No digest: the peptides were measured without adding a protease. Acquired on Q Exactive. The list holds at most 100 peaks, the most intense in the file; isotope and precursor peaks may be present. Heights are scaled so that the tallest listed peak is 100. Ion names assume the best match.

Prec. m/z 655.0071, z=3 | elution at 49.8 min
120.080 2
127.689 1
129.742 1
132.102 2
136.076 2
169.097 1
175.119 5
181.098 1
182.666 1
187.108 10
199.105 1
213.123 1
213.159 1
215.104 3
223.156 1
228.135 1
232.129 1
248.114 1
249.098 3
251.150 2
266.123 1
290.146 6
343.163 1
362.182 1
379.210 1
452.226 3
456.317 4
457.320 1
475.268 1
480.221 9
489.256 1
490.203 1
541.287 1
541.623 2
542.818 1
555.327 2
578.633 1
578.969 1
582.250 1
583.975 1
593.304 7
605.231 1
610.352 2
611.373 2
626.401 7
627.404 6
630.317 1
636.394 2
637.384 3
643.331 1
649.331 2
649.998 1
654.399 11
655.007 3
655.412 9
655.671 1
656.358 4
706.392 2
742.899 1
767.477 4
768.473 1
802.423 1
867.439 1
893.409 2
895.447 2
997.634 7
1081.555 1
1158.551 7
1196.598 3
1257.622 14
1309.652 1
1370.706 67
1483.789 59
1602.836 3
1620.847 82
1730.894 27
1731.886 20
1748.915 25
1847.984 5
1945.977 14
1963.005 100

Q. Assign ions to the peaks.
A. 120.08: imm. F | 136.08: imm. Y | 175.12: y1 | 187.11: a2 | 213.16: IV internal | 215.10: b2 | 223.16: HI-CO internal | 228.14: VQ internal | 251.15: HI internal | 266.12: QH internal | 290.15: y2 | 343.16: b3 | 379.21: QHI internal | 452.23: a4 | 480.22: b4 | 582.25: y4 | 593.30: b5 | 649.33: p-NH3+++ | 655.01: p+++ | 706.39: b6 | 802.42: y13-NH3++ | 893.41: y7-NH3 | 1158.55: y9 | 1257.62: y10 | 1370.71: y11 | 1483.79: y12 | 1602.84: y13-H2O | 1620.85: y13 | 1730.89: y14-H2O | 1731.89: y14-H2O isotope | 1748.92: y14 | 1847.98: y15 | 1963.01: p

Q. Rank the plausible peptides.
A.
1) DVQHIIVFTATRYEDR - near certain